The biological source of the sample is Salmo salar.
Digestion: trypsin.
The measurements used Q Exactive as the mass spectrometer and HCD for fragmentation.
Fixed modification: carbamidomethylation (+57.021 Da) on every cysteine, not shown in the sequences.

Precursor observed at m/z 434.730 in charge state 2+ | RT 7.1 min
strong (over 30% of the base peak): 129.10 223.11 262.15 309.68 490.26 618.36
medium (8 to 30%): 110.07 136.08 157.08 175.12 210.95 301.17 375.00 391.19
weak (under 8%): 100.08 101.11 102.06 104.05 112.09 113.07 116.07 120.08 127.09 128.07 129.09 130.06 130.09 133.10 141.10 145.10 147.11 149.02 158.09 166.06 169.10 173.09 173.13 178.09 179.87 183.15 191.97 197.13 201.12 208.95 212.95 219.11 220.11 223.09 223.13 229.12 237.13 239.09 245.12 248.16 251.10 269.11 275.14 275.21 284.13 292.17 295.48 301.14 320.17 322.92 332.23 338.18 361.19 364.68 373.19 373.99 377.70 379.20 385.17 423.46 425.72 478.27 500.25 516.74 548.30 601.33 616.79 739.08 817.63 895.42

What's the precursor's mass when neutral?
Neutral mass: 867.445 Da; formula: (m/z − 1.00728) × 2.

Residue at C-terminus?
R = arginine.

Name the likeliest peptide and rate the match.
SYKVESR
Reliability: high
Other possibilities: none found

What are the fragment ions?
175.12 y1 | 262.15 y2 | 391.19 y3 | 490.26 y4 | 618.36 y5 | 309.68 y5++ | 251.10 b2 | 379.20 b3 | 478.27 b4 | 158.09 y1-NH3 | 245.12 y2-NH3 | 601.33 y5-NH3 | 301.17 y5-NH3++ | 361.19 b3-H2O | 223.11 a2 | 425.72 precursor-H2O++ | 201.12 internal VE-CO | 229.12 internal VE | 292.17 internal YK | 101.11 Imm-K | 102.06 Imm-E | 112.09 Imm-R-NH3 | 136.08 Imm-Y

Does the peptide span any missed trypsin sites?
Yes: after K3 (1 in all).

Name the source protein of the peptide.
Inter-alpha-trypsin inhibitor heavy chain H2 (LOC106609267, A0A1S3SG78), residues 65 to 71 (not unique: other genes encoding it, 1).

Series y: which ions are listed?
y1, y2, y3, y4 and y5.